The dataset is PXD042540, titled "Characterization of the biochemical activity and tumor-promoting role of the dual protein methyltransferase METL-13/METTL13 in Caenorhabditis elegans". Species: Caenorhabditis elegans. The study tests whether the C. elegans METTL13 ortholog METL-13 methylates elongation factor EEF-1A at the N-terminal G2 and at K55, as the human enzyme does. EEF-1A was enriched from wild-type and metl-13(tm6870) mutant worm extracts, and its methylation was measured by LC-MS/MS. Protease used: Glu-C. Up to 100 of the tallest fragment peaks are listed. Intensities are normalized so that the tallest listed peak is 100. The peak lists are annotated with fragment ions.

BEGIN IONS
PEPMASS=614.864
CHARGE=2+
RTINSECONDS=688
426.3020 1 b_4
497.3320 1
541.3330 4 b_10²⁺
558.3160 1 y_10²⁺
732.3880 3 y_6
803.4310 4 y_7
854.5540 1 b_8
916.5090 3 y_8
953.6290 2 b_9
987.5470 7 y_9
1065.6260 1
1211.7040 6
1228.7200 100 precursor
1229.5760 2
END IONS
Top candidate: LKALATQKVQE [0.99]
PTMs: none; Chemical formula: C54H97N15O17; Share of listed intensity explained: 93%; Bond coverage: 8 of 10; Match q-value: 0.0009; Protein match: Tryptophan--tRNA ligase, cytoplasmic (wars-1, G5EDY2); Residues: 377-387; Organism: Caenorhabditis elegans; Residues the ladder does not order: T6-K8